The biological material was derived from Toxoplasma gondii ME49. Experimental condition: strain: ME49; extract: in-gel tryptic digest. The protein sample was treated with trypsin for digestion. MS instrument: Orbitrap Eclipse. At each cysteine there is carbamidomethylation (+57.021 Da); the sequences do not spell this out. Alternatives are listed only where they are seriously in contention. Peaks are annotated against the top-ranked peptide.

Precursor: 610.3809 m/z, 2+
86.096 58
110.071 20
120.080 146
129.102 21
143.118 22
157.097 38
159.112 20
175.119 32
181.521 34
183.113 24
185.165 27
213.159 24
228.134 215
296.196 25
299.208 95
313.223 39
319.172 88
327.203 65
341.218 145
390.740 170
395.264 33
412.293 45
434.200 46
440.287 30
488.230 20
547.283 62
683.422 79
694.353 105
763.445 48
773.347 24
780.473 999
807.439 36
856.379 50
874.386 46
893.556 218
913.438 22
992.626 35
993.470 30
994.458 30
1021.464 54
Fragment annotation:
86.096 → imm(L/I)
129.102 → a2
157.097 → b2
175.119 → y1
185.165 → int. VL-CO
213.159 → int. VL
228.134 → b3
299.208 → a4
327.203 → b4
341.218 → int. LQV
390.740 → y7 2+
412.293 → a5
440.287 → b5
683.422 → y6
763.445 → y7-NH3
780.473 → y7
893.556 → y8
992.626 → y9
Peptide candidates:
- VGAVLPPLQVAR (0.99)
Mods: none; Chemical formula: C56H98N16O14; Precursor error: +2.0 ppm; Explained intensity: 71%; Bond coverage: 6 of 11; From protein: Utp14 (TGME49_205500, S8GN30); Organism: Toxoplasma gondii; Observed mass: 1218.747 Da
Another precursor seems to contribute: RAEEETGTFIFLDGSR/3 at m/z 609.97, with y3 319.172, y4 434.200, y5 547.283, y6 694.353, b7 773.347, y7 807.439, b8 874.386, b9 1021.464